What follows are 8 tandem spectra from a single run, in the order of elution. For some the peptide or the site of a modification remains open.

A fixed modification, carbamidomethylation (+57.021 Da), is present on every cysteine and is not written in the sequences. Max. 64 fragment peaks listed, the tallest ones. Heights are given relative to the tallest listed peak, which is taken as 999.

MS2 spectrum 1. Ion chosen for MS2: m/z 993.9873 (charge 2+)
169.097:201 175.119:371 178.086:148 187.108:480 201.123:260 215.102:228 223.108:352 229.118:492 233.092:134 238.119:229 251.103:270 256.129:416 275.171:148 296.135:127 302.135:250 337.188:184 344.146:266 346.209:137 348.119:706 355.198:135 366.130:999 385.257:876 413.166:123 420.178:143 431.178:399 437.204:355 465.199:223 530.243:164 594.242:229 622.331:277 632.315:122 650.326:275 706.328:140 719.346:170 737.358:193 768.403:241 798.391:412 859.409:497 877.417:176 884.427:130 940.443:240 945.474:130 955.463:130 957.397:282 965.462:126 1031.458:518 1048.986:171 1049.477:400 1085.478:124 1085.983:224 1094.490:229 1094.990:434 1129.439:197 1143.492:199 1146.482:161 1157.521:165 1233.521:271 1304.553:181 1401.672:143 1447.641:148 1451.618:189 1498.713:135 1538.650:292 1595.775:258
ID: DLNKDHIEMVESMVAAGK, 0.90
Taxon: Mus musculus
Assigned peaks:
169.097 201 n/a
175.119 371 n/a
178.086 148 n/a
187.108 480 y2-NH3
201.123 260 a2
215.102 228 n/a
223.108 352 n/a
229.118 492 b2
233.092 134 n/a
238.119 229 n/a
251.103 270 n/a
256.129 416 n/a
275.171 148 y3
296.135 127 n/a
302.135 250 n/a
337.188 184 n/a
344.146 266 n/a
346.209 137 y4
348.119 706 n/a
355.198 135 n/a
366.130 999 n/a
385.257 876 n/a
413.166 123 n/a
420.178 143 n/a
431.178 399 n/a
437.204 355 n/a
465.199 223 n/a
530.243 164 n/a
594.242 229 n/a
622.331 277 n/a
632.315 122 n/a
650.326 275 n/a
706.328 140 b12++
719.346 170 n/a
737.358 193 n/a
768.403 241 n/a
798.391 412 n/a
859.409 497 n/a
877.417 176 n/a
884.427 130 n/a
940.443 240 n/a
945.474 130 n/a
955.463 130 n/a
957.397 282 n/a
965.462 126 b8
1031.458 518 n/a
1048.986 171 n/a
1049.477 400 n/a
1085.478 124 n/a
1085.983 224 n/a
1094.490 229 n/a
1094.990 434 n/a
1129.439 197 n/a
1143.492 199 n/a
1146.482 161 n/a
1157.521 165 n/a
1233.521 271 n/a
1304.553 181 n/a
1401.672 143 y13
1447.641 148 n/a
1451.618 189 n/a
1498.713 135 y14-H2O
1538.650 292 n/a
1595.775 258 n/a

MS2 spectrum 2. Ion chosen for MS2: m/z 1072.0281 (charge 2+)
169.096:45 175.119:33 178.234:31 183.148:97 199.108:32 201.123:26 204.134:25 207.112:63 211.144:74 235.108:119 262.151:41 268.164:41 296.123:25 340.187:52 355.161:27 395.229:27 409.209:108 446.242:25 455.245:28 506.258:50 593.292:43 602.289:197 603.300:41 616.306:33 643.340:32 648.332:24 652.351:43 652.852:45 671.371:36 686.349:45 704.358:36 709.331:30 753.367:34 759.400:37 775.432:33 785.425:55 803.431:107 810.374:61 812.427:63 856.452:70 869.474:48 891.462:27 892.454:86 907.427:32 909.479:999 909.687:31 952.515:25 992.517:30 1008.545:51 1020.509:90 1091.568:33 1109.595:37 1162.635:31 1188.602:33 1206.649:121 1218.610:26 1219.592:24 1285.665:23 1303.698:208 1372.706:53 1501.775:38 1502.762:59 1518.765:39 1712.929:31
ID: AYVPLES[+79.9663]PPTVPPLPNESR, 0.99
Taxon: Mus musculus
Assigned peaks:
169.096 45 n/a
175.119 33 y1
178.234 31 n/a
183.148 97 int. PL-CO
199.108 32 int. PT
201.123 26 int. TV
204.134 25 n/a
207.112 63 a2
211.144 74 int. PL
235.108 119 b2
262.151 41 y2
268.164 41 n/a
296.123 25 n/a
340.187 52 int. PLE
355.161 27 n/a
395.229 27 int. PPTV
409.209 108 n/a
446.242 25 n/a
455.245 28 n/a
506.258 50 n/a
593.292 43 n/a
602.289 197 y5
603.300 41 n/a
616.306 33 n/a
643.340 32 n/a
648.332 24 int. PPLPNE
652.351 43 y12++
652.852 45 y12++ iso1
671.371 36 n/a
686.349 45 n/a
704.358 36 n/a
709.331 30 n/a
753.367 34 n/a
759.400 37 n/a
775.432 33 n/a
785.425 55 n/a
803.431 107 n/a
810.374 61 n/a
812.427 63 y7
856.452 70 y16-H3PO4++
869.474 48 n/a
891.462 27 y8-H2O
892.454 86 y8-NH3
907.427 32 n/a
909.479 999 y8
909.687 31 n/a
952.515 25 n/a
992.517 30 n/a
1008.545 51 y9
1020.509 90 n/a
1091.568 33 n/a
1109.595 37 y10
1162.635 31 n/a
1188.602 33 n/a
1206.649 121 y11
1218.610 26 n/a
1219.592 24 n/a
1285.665 23 n/a
1303.698 208 y12
1372.706 53 n/a
1501.775 38 y14-H3PO4
1502.762 59 n/a
1518.765 39 n/a
1712.929 31 n/a

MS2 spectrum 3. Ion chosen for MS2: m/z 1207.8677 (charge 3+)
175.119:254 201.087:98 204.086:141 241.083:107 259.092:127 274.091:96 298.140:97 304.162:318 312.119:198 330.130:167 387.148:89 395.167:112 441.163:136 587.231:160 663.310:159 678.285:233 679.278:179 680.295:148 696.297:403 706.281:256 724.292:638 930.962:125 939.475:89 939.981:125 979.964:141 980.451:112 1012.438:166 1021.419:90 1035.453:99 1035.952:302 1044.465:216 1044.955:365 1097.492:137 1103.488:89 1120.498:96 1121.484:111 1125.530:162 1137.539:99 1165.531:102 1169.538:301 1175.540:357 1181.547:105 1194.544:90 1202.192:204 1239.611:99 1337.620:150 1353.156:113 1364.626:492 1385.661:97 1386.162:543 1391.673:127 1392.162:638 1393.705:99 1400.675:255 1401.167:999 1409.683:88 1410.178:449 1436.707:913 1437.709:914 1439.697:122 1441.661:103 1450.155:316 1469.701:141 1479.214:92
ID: EAEEQHPEAVNWEDRPST[+79.9663]PTILGYEVMEER, 0.70; EAEEQHPEAVNWEDRPS[+79.9663]TPTILGYEVMEER, 0.15
The fragments leave the site open.
Taxon: Mus musculus
Assigned peaks for the leading candidate:
175.119 254 y1
201.087 98 b2
204.086 141 n/a
241.083 107 n/a
259.092 127 n/a
274.091 96 n/a
298.140 97 int. PEA
304.162 318 y2
312.119 198 b3-H2O
330.130 167 b3
387.148 89 int. EEQ
395.167 112 int. EQH
441.163 136 b4-H2O
587.231 160 b5
663.310 159 y5
678.285 233 n/a
679.278 179 n/a
680.295 148 n/a
696.297 403 a6
706.281 256 b6-H2O
724.292 638 b6
930.962 125 n/a
939.475 89 n/a
939.981 125 n/a
979.964 141 n/a
980.451 112 n/a
1012.438 166 y8
1021.419 90 b9
1035.453 99 n/a
1035.952 302 n/a
1044.465 216 b18-H3PO4++
1044.955 365 n/a
1097.492 137 n/a
1103.488 89 n/a
1120.498 96 b10
1121.484 111 n/a
1125.530 162 y9
1137.539 99 n/a
1165.531 102 n/a
1169.538 301 n/a
1175.540 357 n/a
1181.547 105 n/a
1194.544 90 y19++
1202.192 204 precursor-NH3+++
1239.611 99 n/a
1337.620 150 n/a
1353.156 113 n/a
1364.626 492 n/a
1385.661 97 n/a
1386.162 543 n/a
1391.673 127 n/a
1392.162 638 n/a
1393.705 99 n/a
1400.675 255 y24-H3PO4++
1401.167 999 n/a
1409.683 88 n/a
1410.178 449 n/a
1436.707 913 y12
1437.709 914 y12 iso1
1439.697 122 n/a
1441.661 103 n/a
1450.155 316 n/a
1469.701 141 n/a
1479.214 92 n/a

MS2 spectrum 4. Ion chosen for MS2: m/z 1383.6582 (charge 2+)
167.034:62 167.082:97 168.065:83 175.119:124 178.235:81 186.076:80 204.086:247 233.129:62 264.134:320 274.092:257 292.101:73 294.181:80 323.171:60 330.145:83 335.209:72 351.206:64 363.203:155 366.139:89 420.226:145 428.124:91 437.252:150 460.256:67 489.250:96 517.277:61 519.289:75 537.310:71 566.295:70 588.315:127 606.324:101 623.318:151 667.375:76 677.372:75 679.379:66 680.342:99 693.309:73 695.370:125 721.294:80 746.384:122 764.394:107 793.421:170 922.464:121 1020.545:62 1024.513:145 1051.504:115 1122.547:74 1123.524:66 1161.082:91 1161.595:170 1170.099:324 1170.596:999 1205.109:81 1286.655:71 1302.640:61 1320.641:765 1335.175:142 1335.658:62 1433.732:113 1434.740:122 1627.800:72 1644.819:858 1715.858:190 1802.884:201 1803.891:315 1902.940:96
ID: YPS[+79.9663]PPVGSVSAPNLPTAEENLEYVR, 0.99
Taxon: Mus musculus
Assigned peaks:
167.034 62 n/a
167.082 97 n/a
168.065 83 n/a
175.119 124 y1
178.235 81 n/a
186.076 80 n/a
204.086 247 n/a
233.129 62 a2
264.134 320 n/a
274.092 257 n/a
292.101 73 n/a
294.181 80 int. PPV
323.171 60 n/a
330.145 83 b3-H3PO4
335.209 72 n/a
351.206 64 int. PPVG
363.203 155 n/a
366.139 89 n/a
420.226 145 y3-NH3
428.124 91 b3
437.252 150 y3
460.256 67 n/a
489.250 96 n/a
517.277 61 n/a
519.289 75 n/a
537.310 71 n/a
566.295 70 y4
588.315 127 n/a
606.324 101 n/a
623.318 151 b6-H3PO4
667.375 76 n/a
677.372 75 n/a
679.379 66 y5
680.342 99 b7-H3PO4
693.309 73 n/a
695.370 125 n/a
721.294 80 b6
746.384 122 n/a
764.394 107 n/a
793.421 170 y6
922.464 121 y7
1020.545 62 n/a
1024.513 145 b11-H3PO4
1051.504 115 y8
1122.547 74 y9
1123.524 66 n/a
1161.082 91 y22-H2O++
1161.595 170 y22-NH3++
1170.099 324 y22++
1170.596 999 n/a
1205.109 81 n/a
1286.655 71 n/a
1302.640 61 y11-H2O
1320.641 765 y11
1335.175 142 n/a
1335.658 62 n/a
1433.732 113 y12
1434.740 122 y12 iso1
1627.800 72 y14-NH3
1644.819 858 y14
1715.858 190 y15
1802.884 201 y16
1803.891 315 y16 iso1
1902.940 96 n/a

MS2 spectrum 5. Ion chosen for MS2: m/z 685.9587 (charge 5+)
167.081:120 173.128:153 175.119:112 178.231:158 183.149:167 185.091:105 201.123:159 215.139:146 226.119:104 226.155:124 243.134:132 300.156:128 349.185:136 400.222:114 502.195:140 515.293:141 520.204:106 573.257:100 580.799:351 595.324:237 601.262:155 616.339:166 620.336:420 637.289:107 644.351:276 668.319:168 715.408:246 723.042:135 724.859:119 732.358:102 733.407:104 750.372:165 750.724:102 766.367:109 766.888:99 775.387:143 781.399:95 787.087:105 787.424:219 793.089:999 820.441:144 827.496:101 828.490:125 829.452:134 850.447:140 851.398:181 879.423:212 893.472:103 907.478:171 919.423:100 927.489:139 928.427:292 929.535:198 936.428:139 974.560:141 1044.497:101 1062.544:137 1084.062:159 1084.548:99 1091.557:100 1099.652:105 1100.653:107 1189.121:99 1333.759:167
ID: ESGYTVLEGLPLSTQGHHWPHGITIVTPDRK, 0.90
Taxon: Mus musculus
Assigned peaks:
167.081 120 n/a
173.128 153 n/a
175.119 112 n/a
178.231 158 n/a
183.149 167 n/a
185.091 105 n/a
201.123 159 n/a
215.139 146 n/a
226.119 104 n/a
226.155 124 n/a
243.134 132 n/a
300.156 128 y5-NH3++
349.185 136 n/a
400.222 114 n/a
502.195 140 n/a
515.293 141 y4
520.204 106 b5-H2O
573.257 100 n/a
580.799 351 n/a
595.324 237 n/a
601.262 155 n/a
616.339 166 y5
620.336 420 n/a
637.289 107 b6
644.351 276 n/a
668.319 168 n/a
715.408 246 y6
723.042 135 y19+++
724.859 119 n/a
732.358 102 b7-H2O
733.407 104 n/a
750.372 165 b7
750.724 102 n/a
766.367 109 n/a
766.888 99 n/a
775.387 143 n/a
781.399 95 n/a
787.087 105 n/a
787.424 219 n/a
793.089 999 y21+++
820.441 144 y14-NH3++
827.496 101 n/a
828.490 125 y7
829.452 134 n/a
850.447 140 n/a
851.398 181 n/a
879.423 212 b8
893.472 103 n/a
907.478 171 n/a
919.423 100 n/a
927.489 139 n/a
928.427 292 n/a
929.535 198 y8
936.428 139 b9
974.560 141 n/a
1044.497 101 n/a
1062.544 137 n/a
1084.062 159 y19++
1084.548 99 n/a
1091.557 100 n/a
1099.652 105 y10
1100.653 107 y10 iso1
1189.121 99 y21++
1333.759 167 y12

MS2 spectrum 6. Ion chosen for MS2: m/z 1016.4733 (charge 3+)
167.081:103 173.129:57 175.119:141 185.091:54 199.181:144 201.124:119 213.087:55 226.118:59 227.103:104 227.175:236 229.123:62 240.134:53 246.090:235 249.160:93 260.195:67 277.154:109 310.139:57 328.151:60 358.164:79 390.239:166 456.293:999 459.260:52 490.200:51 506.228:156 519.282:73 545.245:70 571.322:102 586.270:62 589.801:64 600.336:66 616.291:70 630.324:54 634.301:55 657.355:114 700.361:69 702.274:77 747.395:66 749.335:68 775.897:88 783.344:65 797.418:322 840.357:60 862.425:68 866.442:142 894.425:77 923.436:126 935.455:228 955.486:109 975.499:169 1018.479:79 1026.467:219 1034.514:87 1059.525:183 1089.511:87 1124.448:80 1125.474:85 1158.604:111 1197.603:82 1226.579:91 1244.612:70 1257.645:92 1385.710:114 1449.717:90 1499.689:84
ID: ILYLEDLDLSSSESGTTVCS[+79.9663]PEDPALR, 0.90
Taxon: Mus musculus
Assigned peaks:
167.081 103 n/a
173.129 57 int. LS-CO
175.119 141 y1
185.091 54 int. DP-CO
199.181 144 a2
201.124 119 int. LS
213.087 55 int. DP
226.118 59 n/a
227.103 104 int. PE
227.175 236 b2
229.123 62 n/a
240.134 53 n/a
246.090 235 n/a
249.160 93 n/a
260.195 67 n/a
277.154 109 y5-H2O++
310.139 57 n/a
328.151 60 n/a
358.164 79 int. LED
390.239 166 b3
456.293 999 y4
459.260 52 n/a
490.200 51 n/a
506.228 156 n/a
519.282 73 int. LYLE
545.245 70 n/a
571.322 102 y5
586.270 62 n/a
589.801 64 n/a
600.336 66 n/a
616.291 70 n/a
630.324 54 n/a
634.301 55 n/a
657.355 114 n/a
700.361 69 y6
702.274 77 n/a
747.395 66 b6
749.335 68 n/a
775.897 88 n/a
783.344 65 n/a
797.418 322 y7
840.357 60 n/a
862.425 68 n/a
866.442 142 y8-H3PO4
894.425 77 n/a
923.436 126 n/a
935.455 228 n/a
955.486 109 n/a
975.499 169 b8
1018.479 79 n/a
1026.467 219 y9-H3PO4
1034.514 87 n/a
1059.525 183 n/a
1089.511 87 n/a
1124.448 80 y9
1125.474 85 n/a
1158.604 111 n/a
1197.603 82 n/a
1226.579 91 y11-H3PO4
1244.612 70 n/a
1257.645 92 n/a
1385.710 114 n/a
1449.717 90 n/a
1499.689 84 n/a

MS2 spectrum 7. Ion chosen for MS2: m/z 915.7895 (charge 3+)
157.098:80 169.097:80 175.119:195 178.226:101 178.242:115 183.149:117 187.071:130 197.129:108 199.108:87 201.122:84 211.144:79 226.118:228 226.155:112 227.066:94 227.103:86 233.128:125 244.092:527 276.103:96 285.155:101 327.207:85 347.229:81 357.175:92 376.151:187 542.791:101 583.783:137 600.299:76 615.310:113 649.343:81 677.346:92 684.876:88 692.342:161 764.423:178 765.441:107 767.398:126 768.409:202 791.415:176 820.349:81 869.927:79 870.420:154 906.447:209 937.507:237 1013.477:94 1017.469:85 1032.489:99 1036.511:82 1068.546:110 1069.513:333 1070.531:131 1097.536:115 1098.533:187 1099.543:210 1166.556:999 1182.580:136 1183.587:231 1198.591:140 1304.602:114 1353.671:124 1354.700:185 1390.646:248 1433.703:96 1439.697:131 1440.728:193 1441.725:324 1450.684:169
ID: LPKS[+79.9663]PPYTAFLGNLPYDVTEDSIK, 0.95
Taxon: Mus musculus
Assigned peaks:
157.098 80 n/a
169.097 80 n/a
175.119 195 n/a
178.226 101 n/a
178.242 115 n/a
183.149 117 a2
187.071 130 n/a
197.129 108 n/a
199.108 87 n/a
201.122 84 n/a
211.144 79 b2
226.118 228 n/a
226.155 112 n/a
227.066 94 n/a
227.103 86 n/a
233.128 125 n/a
244.092 527 n/a
276.103 96 n/a
285.155 101 int. LGN
327.207 85 n/a
347.229 81 y3
357.175 92 n/a
376.151 187 int. PYD
542.791 101 b10-H3PO4++
583.783 137 y10++
600.299 76 n/a
615.310 113 n/a
649.343 81 n/a
677.346 92 n/a
684.876 88 b13-H3PO4++
692.342 161 y6
764.423 178 n/a
765.441 107 b7-H3PO4
767.398 126 n/a
768.409 202 n/a
791.415 176 y7
820.349 81 n/a
869.927 79 n/a
870.420 154 n/a
906.447 209 y8
937.507 237 b9-H3PO4
1013.477 94 n/a
1017.469 85 b9-H2O
1032.489 99 n/a
1036.511 82 n/a
1068.546 110 n/a
1069.513 333 y9
1070.531 131 n/a
1097.536 115 n/a
1098.533 187 n/a
1099.543 210 n/a
1166.556 999 y10
1182.580 136 b10
1183.587 231 n/a
1198.591 140 n/a
1304.602 114 n/a
1353.671 124 n/a
1354.700 185 n/a
1390.646 248 n/a
1433.703 96 y13-NH3
1439.697 131 n/a
1440.728 193 n/a
1441.725 324 n/a
1450.684 169 y13

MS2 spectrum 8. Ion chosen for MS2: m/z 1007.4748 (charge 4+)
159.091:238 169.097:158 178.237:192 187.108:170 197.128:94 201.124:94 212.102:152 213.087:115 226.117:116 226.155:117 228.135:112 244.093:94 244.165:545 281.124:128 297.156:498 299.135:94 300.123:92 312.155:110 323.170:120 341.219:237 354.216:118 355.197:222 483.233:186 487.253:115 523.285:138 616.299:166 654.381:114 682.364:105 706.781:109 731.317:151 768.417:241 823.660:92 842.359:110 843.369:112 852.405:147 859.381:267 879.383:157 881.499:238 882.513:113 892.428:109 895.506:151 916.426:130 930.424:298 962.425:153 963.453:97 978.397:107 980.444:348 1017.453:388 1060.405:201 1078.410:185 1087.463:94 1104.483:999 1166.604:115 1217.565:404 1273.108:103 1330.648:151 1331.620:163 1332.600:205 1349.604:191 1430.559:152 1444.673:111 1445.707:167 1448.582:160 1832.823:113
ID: TES[+79.9663]IEEHATPNSAPAQWPGVSSLINLLSSAQDEDQPK, 0.60; T[+79.9663]ESIEEHATPNSAPAQWPGVSSLINLLSSAQDEDQPK, 0.25
The fragments leave the site open.
Taxon: Mus musculus
Assigned peaks for the leading candidate:
159.091 238 immonium W
169.097 158 int. AP
178.237 192 n/a
187.108 170 int. VS
197.128 94 n/a
201.124 94 int. SL
212.102 152 int. PN
213.087 115 b2-H2O
226.117 116 int. QP
226.155 117 y2-H2O
228.135 112 int. IN
244.093 94 int. QD
244.165 545 y2
281.124 128 int. PNS-H2O
297.156 498 int. PAQ
299.135 94 int. PNS
300.123 92 b3-H3PO4
312.155 110 n/a
323.170 120 n/a
341.219 237 int. LIN
354.216 118 y3-H2O
355.197 222 y3-NH3
483.233 186 int. PAQW
487.253 115 y4
523.285 138 n/a
616.299 166 y5
654.381 114 n/a
682.364 105 n/a
706.781 109 n/a
731.317 151 y6
768.417 241 n/a
823.660 92 n/a
842.359 110 y7-NH3
843.369 112 y7-NH3 iso1
852.405 147 n/a
859.381 267 y7
879.383 157 b8-H3PO4
881.499 238 n/a
882.513 113 n/a
892.428 109 n/a
895.506 151 n/a
916.426 130 b17-H3PO4++
930.424 298 y8
962.425 153 n/a
963.453 97 n/a
978.397 107 n/a
980.444 348 b9-H3PO4
1017.453 388 y9
1060.405 201 b9-H2O
1078.410 185 b9
1087.463 94 y10-NH3
1104.483 999 y10
1166.604 115 n/a
1217.565 404 y11
1273.108 103 n/a
1330.648 151 y12
1331.620 163 n/a
1332.600 205 n/a
1349.604 191 b13-H3PO4
1430.559 152 b13-NH3
1444.673 111 y13
1445.707 167 n/a
1448.582 160 n/a
1832.823 113 n/a

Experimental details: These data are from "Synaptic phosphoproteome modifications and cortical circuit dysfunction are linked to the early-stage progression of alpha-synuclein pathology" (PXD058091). In terms of species, the sample is from Mus musculus. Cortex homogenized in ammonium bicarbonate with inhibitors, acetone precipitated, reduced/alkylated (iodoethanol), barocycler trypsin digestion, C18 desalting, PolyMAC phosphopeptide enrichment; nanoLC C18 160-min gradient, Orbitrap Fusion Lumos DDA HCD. Peptides were produced with trypsin as the protease. The mass spectrometer used was Orbitrap Fusion Lumos, with HCD as the fragmentation method.